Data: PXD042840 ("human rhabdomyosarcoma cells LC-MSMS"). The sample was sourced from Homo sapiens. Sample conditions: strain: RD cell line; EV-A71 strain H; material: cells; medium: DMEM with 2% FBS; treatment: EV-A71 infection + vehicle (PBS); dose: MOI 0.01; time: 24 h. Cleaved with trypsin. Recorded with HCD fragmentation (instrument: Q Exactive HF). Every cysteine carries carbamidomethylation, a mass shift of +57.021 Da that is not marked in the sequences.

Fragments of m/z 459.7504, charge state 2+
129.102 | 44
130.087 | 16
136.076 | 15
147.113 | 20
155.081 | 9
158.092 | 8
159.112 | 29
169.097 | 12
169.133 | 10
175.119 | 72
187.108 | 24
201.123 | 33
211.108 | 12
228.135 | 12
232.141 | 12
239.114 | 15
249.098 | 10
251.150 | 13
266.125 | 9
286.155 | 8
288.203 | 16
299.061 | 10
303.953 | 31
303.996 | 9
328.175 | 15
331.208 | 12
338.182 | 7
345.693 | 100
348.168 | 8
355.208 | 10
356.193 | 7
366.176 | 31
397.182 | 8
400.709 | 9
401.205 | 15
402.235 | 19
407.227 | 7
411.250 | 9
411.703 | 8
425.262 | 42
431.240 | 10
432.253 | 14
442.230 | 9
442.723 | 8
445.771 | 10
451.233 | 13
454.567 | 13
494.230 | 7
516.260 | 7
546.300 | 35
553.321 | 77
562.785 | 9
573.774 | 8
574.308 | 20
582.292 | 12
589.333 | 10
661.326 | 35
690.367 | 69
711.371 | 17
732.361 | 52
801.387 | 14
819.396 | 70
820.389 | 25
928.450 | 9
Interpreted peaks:
- y1 +R, 175.119
- y2 +L, 288.203
- y3 +H, 425.262
- y4 +Q, 553.321
- y5^2 +H, 345.693
- y6^2 +L, 402.235
- b3 +DLH, 366.176
- b4 +Q, 494.230
- y1-NH3, 158.092
- b2-H2O, 211.108
- b3-H2O, 348.168
- a2, 201.123
- a3, 338.182
- parent-NH3^2, 451.233
Likeliest peptide: DLHQHLR (confidence 99%)
Monoisotopic mass: 917.4831 Da
Error: +3.4 ppm
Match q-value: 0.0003
Protein match: Vacuolar ATPase assembly protein VMA12 (VMA12, Q8N511)
Measured neutral mass: 917.486 Da